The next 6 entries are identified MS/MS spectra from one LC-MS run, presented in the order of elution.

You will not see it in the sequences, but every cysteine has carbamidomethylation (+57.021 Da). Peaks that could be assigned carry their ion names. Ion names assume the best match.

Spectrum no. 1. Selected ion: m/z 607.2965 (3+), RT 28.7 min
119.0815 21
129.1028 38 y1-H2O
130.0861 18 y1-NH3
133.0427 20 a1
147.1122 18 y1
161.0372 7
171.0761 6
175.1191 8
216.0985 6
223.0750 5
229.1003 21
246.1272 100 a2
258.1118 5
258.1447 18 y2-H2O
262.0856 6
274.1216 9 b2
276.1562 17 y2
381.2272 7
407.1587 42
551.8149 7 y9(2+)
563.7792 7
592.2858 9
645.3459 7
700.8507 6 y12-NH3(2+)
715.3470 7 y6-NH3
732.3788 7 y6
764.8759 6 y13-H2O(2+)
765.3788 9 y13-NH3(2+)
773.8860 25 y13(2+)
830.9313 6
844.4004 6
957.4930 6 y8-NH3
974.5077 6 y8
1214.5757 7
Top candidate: CIEEGEKNKEDIVEK (fairly high, 90%)

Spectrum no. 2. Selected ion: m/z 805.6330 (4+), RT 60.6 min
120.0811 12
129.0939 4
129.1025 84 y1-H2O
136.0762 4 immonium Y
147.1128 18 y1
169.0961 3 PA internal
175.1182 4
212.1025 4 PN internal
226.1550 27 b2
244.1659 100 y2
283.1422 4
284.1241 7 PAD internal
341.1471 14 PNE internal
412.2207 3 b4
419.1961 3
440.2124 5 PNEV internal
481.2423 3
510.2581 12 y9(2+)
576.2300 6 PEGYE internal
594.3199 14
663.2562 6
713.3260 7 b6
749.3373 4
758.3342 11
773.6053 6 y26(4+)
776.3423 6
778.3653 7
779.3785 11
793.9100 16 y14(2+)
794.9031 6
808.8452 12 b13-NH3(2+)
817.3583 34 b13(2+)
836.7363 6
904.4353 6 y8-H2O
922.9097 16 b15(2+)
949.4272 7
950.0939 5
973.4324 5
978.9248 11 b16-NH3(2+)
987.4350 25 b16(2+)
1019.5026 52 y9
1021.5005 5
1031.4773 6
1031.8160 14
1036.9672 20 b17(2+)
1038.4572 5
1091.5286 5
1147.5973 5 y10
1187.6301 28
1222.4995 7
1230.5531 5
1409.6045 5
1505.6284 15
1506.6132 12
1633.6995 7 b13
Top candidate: KPADWDDREYIEDPNEVKPEGYESIPK (fairly high, 90%)

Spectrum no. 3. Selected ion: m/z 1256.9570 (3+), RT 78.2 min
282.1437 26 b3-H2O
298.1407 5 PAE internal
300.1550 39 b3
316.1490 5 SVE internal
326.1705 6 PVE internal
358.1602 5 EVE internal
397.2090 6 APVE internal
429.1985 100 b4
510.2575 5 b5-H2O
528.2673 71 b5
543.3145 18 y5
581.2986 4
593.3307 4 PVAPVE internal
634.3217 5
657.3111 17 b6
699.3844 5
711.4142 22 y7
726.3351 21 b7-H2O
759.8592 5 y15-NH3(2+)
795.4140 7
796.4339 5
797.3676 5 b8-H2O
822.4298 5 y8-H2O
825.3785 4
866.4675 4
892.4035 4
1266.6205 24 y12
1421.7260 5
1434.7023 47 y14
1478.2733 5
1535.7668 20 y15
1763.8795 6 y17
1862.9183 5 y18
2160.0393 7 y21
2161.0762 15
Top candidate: (ac)-ASVEVESAPVAPVETTPAEVEVTPAPEAEEPAPAVEK (fairly high, 90%)

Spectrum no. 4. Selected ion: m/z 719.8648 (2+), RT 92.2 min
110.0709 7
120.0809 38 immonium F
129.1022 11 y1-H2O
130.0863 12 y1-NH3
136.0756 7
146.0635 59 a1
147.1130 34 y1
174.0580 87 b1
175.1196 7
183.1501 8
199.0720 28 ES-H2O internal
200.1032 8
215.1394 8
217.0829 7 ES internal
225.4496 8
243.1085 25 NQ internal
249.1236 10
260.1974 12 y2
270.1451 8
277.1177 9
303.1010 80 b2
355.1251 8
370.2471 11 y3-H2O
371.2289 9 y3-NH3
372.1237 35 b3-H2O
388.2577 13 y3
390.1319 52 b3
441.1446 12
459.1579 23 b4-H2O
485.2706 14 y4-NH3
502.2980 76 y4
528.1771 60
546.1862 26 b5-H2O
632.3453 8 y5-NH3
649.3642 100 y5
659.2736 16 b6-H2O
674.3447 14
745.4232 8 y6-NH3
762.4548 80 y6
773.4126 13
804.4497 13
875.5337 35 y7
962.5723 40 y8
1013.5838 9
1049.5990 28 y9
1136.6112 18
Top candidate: (ac)-MESSSLLFNQLK (high, 99%)

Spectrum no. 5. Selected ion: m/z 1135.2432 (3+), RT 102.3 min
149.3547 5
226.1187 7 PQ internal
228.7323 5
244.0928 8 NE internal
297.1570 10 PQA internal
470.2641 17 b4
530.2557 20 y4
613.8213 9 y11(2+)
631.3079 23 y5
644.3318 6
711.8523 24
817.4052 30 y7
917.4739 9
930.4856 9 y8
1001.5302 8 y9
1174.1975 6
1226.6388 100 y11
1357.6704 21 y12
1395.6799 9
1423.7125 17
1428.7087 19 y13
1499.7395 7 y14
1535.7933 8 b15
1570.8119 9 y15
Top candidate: LINEPVEGGEGNNVLGQLAAAMPQAISVTPEER (fairly high, 90%)

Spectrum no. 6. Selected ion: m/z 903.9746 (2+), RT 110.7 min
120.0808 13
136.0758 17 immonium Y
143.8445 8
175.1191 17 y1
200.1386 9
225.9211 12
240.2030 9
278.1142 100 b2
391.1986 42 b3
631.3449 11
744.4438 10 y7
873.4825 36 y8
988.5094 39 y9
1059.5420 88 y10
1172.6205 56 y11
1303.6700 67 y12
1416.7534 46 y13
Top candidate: YNILMIADEIQSGLAR (high, 99%)

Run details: Organism of origin: Solanum lycopersicum. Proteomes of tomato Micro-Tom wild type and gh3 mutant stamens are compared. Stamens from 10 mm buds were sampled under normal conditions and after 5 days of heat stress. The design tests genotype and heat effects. Sample conditions: strain: Micro-Tom; material: stamens from 10 mm floral buds. Digestion of the proteins employed trypsin. Instrument used: Q Exactive.